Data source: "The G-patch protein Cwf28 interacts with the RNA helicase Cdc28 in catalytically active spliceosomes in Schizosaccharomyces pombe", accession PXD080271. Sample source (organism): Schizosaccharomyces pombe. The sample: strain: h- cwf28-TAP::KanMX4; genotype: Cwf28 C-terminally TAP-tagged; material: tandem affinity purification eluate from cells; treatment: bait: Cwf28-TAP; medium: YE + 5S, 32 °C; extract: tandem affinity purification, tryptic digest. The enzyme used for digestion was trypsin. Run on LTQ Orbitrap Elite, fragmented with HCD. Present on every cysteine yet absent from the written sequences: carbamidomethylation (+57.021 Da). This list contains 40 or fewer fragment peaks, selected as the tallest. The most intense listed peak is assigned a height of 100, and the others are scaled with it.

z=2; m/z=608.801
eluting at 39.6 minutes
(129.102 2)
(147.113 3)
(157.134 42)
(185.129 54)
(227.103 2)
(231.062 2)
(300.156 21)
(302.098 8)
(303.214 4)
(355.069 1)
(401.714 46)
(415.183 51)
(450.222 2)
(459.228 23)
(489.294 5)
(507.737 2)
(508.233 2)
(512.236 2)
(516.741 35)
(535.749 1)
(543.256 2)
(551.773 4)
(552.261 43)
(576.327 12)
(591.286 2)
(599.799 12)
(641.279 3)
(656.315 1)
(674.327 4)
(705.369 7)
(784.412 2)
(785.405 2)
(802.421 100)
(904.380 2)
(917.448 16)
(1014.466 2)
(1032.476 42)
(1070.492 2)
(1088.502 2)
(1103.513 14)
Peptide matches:
1) LADDPESWRK (99%)
Theoretical neutral mass: 1215.5884 Da; Bonds covered: 9 of 9; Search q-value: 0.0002; Source protein: Pre-mRNA-splicing factor ATP-dependent RNA helicase-like protein cdc28 (cdc28, Q10752); Location: 221-230; Taxon: Schizosaccharomyces pombe; Neutral mass: 1215.587 Da; Order not fixed by the main ion series: none
Annotation:
y1-H2O	129.102
y1	147.113
a2	157.134
b2	185.129
internal PE	227.103
internal DD	231.062
b3	300.156
internal ADD	302.098
y2	303.214
y6^2	401.714
b4	415.183
y7-H2O^2	450.222
y7^2	459.228
y3	489.294
y8-H2O^2	507.737
y8-NH3^2	508.233
b5	512.236
y8^2	516.741
b9^2	535.749
y9-H2O^2	543.256
y9^2	552.261
y4	576.327
p-H2O^2	599.799
b6	641.279
internal PESWR	656.315
y5	705.369
y6-H2O	784.412
y6	802.421
y7	917.448
y8-H2O	1014.466
y8	1032.476
b9	1070.492
y9	1103.513